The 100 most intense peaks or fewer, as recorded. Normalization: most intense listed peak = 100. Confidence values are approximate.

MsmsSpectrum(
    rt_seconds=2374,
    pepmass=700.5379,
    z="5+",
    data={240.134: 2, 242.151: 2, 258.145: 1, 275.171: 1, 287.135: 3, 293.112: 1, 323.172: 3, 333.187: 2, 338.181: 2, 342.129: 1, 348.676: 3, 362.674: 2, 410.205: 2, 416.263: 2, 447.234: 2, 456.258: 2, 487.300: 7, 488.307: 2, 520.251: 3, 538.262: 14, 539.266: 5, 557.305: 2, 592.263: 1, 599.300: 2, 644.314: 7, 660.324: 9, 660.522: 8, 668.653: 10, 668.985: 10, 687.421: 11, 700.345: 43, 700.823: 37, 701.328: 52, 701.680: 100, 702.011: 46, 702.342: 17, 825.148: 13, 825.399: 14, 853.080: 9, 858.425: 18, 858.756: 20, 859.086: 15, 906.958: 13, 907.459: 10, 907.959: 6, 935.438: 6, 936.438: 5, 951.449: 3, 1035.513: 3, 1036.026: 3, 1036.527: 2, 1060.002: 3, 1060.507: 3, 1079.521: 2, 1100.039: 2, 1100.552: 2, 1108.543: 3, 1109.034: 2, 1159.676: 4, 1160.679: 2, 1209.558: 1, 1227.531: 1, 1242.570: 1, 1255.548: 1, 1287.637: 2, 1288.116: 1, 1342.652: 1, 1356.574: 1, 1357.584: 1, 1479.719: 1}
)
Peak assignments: 323.17: internal PPQ, 338.18: internal VHT, 410.21: internal PPQS, 416.26: y3, 456.26: y8^2, 487.30: y4, 488.31: y4 13C, 538.26: internal PPQSQ, 539.27: internal PPQSQ 13C, 687.42: y6, 858.43: y15^2, 906.96: y16^2, 907.46: y16^2 13C, 907.96: y16^2 13C2, 1035.51: y18^2, 1100.04: y19^2, 1342.65: y12, 1479.72: y13
Match: MAPPQSQWPNYEEKPHVHTESNHSSIAIQR - 90%
Chemical formula: C152H228N46O48S; Monoisotopic mass: 3497.6535 Da; Precursor mass error: -0.1 ppm; Protein match: Afadin (Afdn, Q9QZQ1); Neutral mass: 3497.653 Da

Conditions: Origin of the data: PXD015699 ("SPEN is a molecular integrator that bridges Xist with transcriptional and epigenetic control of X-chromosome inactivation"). The sample under study is from Mus musculus. Recorded for this sample: material: nuclear extract; extract: GFP-trap immunoprecipitate. Protease: trypsin. Tandem mass spectra were obtained on Q Exactive HF-X by means of HCD fragmentation.